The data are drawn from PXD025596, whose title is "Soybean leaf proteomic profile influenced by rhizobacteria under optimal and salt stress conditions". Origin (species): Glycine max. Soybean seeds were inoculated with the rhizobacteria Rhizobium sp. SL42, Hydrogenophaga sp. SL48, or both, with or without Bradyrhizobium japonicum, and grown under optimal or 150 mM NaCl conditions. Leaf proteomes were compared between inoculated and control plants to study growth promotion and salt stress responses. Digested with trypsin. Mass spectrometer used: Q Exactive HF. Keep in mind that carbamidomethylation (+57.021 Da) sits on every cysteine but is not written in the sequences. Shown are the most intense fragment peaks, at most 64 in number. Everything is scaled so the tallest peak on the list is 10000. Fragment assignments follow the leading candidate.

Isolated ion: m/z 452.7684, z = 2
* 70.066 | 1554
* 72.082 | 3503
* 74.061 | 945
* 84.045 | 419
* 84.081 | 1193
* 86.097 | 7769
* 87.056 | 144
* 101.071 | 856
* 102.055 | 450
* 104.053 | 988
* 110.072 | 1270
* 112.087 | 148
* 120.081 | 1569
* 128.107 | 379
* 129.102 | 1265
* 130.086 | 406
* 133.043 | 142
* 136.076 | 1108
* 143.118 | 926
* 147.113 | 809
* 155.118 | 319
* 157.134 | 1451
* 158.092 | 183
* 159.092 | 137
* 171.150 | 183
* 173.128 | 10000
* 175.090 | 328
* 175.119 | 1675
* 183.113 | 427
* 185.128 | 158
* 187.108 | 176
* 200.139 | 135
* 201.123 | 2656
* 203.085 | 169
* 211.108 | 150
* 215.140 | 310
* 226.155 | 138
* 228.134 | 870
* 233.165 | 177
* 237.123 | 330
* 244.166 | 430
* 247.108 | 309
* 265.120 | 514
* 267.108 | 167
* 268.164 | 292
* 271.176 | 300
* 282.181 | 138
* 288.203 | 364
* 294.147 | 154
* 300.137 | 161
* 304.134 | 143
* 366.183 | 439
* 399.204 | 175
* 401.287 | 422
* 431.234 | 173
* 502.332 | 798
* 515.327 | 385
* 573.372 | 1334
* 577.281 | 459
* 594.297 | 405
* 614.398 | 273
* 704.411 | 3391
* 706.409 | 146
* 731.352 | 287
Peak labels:
y1 +R: 175.119
y2 +I: 288.203
y3 +I: 401.287
y4 +T: 502.332
y5 +A: 573.372
y6 +M: 704.411
b2 +TV: 201.123
y1-NH3: 158.092
y2-NH3: 271.176
b2-H2O: 183.113
a1: 74.061
a2: 173.128
int(MA-CO): 175.090
int(MA): 203.085
int(TI): 215.140
int(MAT): 304.134
immonium V: 72.082
immonium L/I: 86.097
immonium M: 104.053
immonium R-NH3: 112.087
Top hit: TVMATIIR
Probability correct: 99%
Alternatives: n/a
Formula: C39H73N11O11S; Mass error: +1.2 ppm; Precursor neutral mass: 903.522 Da; Stretches of unproven order: T1-V2